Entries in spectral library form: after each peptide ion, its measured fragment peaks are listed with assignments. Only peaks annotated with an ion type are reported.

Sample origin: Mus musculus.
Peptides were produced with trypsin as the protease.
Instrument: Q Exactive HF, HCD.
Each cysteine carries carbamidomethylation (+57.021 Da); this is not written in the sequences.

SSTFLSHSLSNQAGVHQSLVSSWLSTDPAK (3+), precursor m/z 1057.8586
m/z = 120.080 | ab = 10 | assignment = immonium F
m/z = 129.102 | ab = 20 | assignment = y1-H2O
m/z = 147.112 | ab = 24 | assignment = y1
m/z = 169.095 | ab = 6 | assignment = int(PA)
m/z = 218.149 | ab = 8 | assignment = y2
m/z = 258.107 | ab = 20 | assignment = b3-H2O
m/z = 276.119 | ab = 8 | assignment = b3
m/z = 315.202 | ab = 100 | assignment = y3
m/z = 405.176 | ab = 10 | assignment = b4-H2O
m/z = 430.231 | ab = 9 | assignment = y4
m/z = 531.272 | ab = 6 | assignment = y5
m/z = 536.269 | ab = 7 | assignment = b5
m/z = 618.307 | ab = 11 | assignment = y6
m/z = 731.379 | ab = 8 | assignment = y7
m/z = 906.468 | ab = 6 | assignment = y17(2+)
m/z = 942.475 | ab = 7 | assignment = b9-H2O
m/z = 1091.536 | ab = 13 | assignment = y10
m/z = 1190.602 | ab = 10 | assignment = y11
m/z = 1206.622 | ab = 7 | assignment = y23(2+)
m/z = 1390.699 | ab = 12 | assignment = y13
m/z = 1516.709 | ab = 11 | assignment = b15
m/z = 1518.760 | ab = 8 | assignment = y14
m/z = 1519.771 | ab = 9 | assignment = y14 M+1
Posterior probability: 99%

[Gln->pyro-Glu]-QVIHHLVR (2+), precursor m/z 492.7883
m/z = 158.092 | ab = 22 | assignment = y1-NH3
m/z = 175.118 | ab = 100 | assignment = y1
m/z = 183.112 | ab = 16 | assignment = a2
m/z = 262.668 | ab = 24 | assignment = y4(2+)
m/z = 274.186 | ab = 19 | assignment = y2
m/z = 331.196 | ab = 29 | assignment = y5(2+)
m/z = 387.270 | ab = 39 | assignment = y3
m/z = 433.254 | ab = 20 | assignment = a4
m/z = 461.250 | ab = 20 | assignment = b4
m/z = 507.303 | ab = 7 | assignment = y4-NH3
m/z = 524.329 | ab = 99 | assignment = y4
m/z = 570.312 | ab = 8 | assignment = a5
m/z = 598.309 | ab = 11 | assignment = b5
m/z = 661.387 | ab = 34 | assignment = y5
Posterior probability: 99%

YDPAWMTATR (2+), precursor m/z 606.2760
m/z = 136.075 | ab = 100 | assignment = immonium Y
m/z = 159.091 | ab = 31 | assignment = immonium W
m/z = 175.118 | ab = 39 | assignment = y1
m/z = 251.100 | ab = 17 | assignment = a2
m/z = 448.250 | ab = 20 | assignment = y4
m/z = 579.289 | ab = 43 | assignment = y5
m/z = 765.369 | ab = 64 | assignment = y6
m/z = 836.406 | ab = 38 | assignment = y7
m/z = 933.452 | ab = 38 | assignment = y8
Posterior probability: 99%